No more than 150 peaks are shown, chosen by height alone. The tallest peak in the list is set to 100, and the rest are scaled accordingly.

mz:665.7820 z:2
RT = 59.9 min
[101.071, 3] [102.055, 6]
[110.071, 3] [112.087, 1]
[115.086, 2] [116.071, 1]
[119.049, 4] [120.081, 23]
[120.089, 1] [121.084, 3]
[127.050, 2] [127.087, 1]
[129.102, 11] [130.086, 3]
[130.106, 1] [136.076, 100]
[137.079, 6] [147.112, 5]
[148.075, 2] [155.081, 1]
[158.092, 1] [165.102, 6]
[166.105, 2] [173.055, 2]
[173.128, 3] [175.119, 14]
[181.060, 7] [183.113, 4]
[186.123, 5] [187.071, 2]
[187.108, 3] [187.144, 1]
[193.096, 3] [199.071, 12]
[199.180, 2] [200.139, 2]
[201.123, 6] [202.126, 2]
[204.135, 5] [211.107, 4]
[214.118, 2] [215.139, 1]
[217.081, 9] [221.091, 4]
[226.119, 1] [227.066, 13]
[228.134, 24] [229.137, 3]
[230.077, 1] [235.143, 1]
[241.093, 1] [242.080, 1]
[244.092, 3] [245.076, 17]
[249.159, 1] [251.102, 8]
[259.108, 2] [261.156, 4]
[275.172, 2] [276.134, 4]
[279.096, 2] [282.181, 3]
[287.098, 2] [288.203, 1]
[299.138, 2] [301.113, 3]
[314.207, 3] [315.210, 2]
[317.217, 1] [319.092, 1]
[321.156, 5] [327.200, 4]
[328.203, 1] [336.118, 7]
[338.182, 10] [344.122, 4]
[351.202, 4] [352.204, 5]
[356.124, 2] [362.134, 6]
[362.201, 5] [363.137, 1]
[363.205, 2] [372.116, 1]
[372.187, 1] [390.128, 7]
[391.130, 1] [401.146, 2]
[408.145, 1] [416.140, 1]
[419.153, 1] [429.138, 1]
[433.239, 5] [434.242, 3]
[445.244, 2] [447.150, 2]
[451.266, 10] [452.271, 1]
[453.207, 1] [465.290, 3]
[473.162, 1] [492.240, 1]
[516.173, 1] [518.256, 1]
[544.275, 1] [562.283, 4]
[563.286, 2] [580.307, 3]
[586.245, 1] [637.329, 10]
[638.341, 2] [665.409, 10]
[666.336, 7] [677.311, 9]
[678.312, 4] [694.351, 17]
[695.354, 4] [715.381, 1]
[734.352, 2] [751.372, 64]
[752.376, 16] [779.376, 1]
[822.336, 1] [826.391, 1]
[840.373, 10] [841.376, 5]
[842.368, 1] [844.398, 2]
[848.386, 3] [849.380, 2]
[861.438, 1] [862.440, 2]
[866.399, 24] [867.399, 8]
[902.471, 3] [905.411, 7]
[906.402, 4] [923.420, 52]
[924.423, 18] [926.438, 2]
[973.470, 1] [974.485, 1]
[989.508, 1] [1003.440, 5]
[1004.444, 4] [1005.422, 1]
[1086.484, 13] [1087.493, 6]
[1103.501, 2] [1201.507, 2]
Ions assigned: a1+ at 102.055; R-NH3 immonium at 112.087; Y immonium at 136.076; Y immonium iso1 at 137.079; y1-NH3+ at 158.092; internal GN(+0.98) at 173.055; y1+ at 175.119; internal GE at 187.071; internal YG-CO at 193.096; a2+ at 217.081; internal YG at 221.091; b2-H2O+ at 227.066; internal GN(+0.98)G at 230.077; internal GGE at 244.092; b2+ at 245.076; internal DY-CO at 251.102; internal DY at 279.096; internal GN(+0.98)GG at 287.098; internal GGGE at 301.113; y2-NH3+ at 321.156; internal DYG at 336.118; y2+ at 338.182; b3-H2O+ at 390.128; b3-H2O+ iso1 at 391.130; b4-H2O+ at 447.150; y3+ at 451.266; y3+ iso1 at 452.271; y9-H2O++ at 453.207; y4+ at 580.307; y5+ at 637.329; y6+ at 694.351; y6+ iso1 at 695.354; y7-NH3+ at 734.352; y7+ at 751.372; y7+ iso1 at 752.376; y8-H2O+ at 848.386; y8+ at 866.399; y8+ iso1 at 867.399; y9-H2O+ at 905.411; y9-NH3+ at 906.402; y9+ at 923.420; y9+ iso1 at 924.423; y10+ at 1086.484; y10+ iso1 at 1087.493; y11+ at 1201.507
Possible identities:
1. EDYGN(+0.98)GGGEIYR: very strong, 99%
Calculated mass: 1329.5473 Da | Precursor mass error: +1.6 ppm | Bond coverage: 11 of 11 | Order not fixed by the main ion series: none

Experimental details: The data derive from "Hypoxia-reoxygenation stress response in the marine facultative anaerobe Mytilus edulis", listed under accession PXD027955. Material from Mytilus edulis was analysed. Peptides were generated by digestion with trypsin. Measurements were performed with Q Exactive as the instrument.